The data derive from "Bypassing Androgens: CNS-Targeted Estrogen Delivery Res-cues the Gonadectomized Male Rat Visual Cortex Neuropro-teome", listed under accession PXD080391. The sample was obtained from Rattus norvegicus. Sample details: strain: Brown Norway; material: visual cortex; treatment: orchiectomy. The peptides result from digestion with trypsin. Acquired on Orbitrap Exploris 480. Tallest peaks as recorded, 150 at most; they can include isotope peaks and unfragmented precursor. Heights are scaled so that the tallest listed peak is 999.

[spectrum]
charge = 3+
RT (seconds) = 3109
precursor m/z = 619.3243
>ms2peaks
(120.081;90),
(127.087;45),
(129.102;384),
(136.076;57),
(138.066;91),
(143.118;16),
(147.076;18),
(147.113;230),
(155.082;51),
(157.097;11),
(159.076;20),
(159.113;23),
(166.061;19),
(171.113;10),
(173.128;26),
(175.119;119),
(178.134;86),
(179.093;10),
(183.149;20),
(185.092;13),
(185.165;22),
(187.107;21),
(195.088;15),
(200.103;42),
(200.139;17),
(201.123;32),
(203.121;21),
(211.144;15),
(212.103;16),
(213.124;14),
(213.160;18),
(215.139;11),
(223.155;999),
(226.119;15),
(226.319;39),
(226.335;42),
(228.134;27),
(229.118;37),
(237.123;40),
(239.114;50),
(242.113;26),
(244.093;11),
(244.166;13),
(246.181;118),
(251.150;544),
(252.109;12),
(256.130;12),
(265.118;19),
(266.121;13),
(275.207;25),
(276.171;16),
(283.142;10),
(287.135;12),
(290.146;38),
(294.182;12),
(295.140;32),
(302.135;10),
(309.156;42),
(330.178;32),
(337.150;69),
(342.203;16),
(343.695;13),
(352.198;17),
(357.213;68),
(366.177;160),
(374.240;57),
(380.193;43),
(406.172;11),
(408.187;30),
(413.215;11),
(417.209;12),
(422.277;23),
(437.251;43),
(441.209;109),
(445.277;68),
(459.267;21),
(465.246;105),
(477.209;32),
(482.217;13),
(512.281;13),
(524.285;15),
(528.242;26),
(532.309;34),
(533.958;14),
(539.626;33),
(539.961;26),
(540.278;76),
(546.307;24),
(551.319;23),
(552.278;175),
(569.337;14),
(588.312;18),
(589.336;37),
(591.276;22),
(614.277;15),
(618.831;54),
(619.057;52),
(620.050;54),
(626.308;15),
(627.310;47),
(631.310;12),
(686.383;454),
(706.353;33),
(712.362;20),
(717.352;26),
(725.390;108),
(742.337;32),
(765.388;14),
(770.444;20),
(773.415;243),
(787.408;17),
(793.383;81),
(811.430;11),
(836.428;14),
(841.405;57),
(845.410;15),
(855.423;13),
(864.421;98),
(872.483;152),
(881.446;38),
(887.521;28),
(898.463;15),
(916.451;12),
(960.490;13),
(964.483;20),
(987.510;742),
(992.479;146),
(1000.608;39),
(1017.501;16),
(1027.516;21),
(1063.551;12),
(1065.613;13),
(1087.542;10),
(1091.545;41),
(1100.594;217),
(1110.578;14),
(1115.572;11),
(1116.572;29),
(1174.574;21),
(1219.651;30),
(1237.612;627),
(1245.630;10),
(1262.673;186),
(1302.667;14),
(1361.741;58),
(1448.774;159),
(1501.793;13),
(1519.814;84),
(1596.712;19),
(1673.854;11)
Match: (pyro)-QAGPASVPLRTEDEFKK (confidence 90%)
Mods: cyclisation to pyroglutamate on the N-terminus
Cleavages seen: 9 of 16
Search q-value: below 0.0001
Protein's organism: Rattus norvegicus
Order not fixed by the main ion series: Q1-G3, P8-D13
Peaks accounted for: 147.11 [y1] | 275.21 [y2] | 422.28 [y3] | 551.32 [y4] | 1262.67 [y10] | 1361.74 [y11] | 1448.77 [y12] | 1519.81 [y13] | 539.63 [y14^3] | 337.15 [b4] | 408.19 [b5] | 855.42 [b16^2] | 129.10 [y1-H2O] | 1501.79 [y13-H2O] | 477.21 [b6-H2O] | 155.08 [a2] | 212.10 [a3] | 309.16 [a4] | 380.19 [a5] | 120.08 [imm. F] | 539.96 [y14^3 isotope]
Likely co-fragmented peptide: LKAIEQSIEQEEGLNR (3+, m/z 619.66): 175.12 [y1] | 459.27 [y4] | 588.31 [y5] | 717.35 [y6] | 770.44 [b7] | 845.41 [y7] | 1087.54 [y9] | 1174.57 [y10]